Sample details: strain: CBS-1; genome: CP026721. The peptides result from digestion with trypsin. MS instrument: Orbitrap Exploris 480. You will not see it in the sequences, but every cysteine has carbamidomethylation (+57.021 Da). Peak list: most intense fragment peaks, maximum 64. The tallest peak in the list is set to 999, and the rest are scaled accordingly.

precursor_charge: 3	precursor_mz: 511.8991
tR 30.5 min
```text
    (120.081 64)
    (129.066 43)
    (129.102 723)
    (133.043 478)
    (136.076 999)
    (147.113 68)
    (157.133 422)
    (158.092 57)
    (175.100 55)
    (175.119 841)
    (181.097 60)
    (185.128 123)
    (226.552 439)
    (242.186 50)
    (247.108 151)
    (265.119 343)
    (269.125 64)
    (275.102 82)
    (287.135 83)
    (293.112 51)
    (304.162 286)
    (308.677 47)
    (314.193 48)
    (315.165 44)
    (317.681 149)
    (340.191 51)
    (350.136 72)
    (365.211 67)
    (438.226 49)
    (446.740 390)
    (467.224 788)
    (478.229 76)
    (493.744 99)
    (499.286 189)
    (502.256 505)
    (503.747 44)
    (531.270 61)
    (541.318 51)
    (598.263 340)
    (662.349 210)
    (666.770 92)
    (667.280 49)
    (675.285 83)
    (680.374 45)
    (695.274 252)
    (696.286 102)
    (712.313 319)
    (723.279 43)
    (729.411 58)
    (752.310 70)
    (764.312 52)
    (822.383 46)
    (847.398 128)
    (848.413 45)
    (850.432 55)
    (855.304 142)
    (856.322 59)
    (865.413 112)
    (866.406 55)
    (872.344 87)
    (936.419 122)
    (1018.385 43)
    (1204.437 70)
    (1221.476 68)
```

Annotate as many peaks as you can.
175.119 y1 +R, 304.162 y2 +E, 467.224 y3 +Y, 598.263 y4 +M, 712.313 y5 +N, 872.344 y6 +C, 1221.476 y9 +GEY, 675.285 y10++ +K, 185.128 b2 +AL, 499.286 b5 +KGE, 662.349 b6 +Y, 822.383 b7 +C, 936.419 b8 +N, 158.092 y1-NH3, 287.135 y2-NH3, 695.274 y5-NH3, 855.304 y6-NH3, 1018.385 y7-NH3, 1204.437 y9-NH3, 666.770 y10-NH3++, 157.133 a2, 242.186 internal LK, 265.119 internal EY-CO, 275.102 internal EY-H2O, 293.112 internal EY, 315.165 internal KGE, 350.136 internal GEY, 478.229 internal KGEY, 133.043 immonium C(cam), 136.076 immonium Y

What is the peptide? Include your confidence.
  ALKGEYCNMYER (confidence 0.99)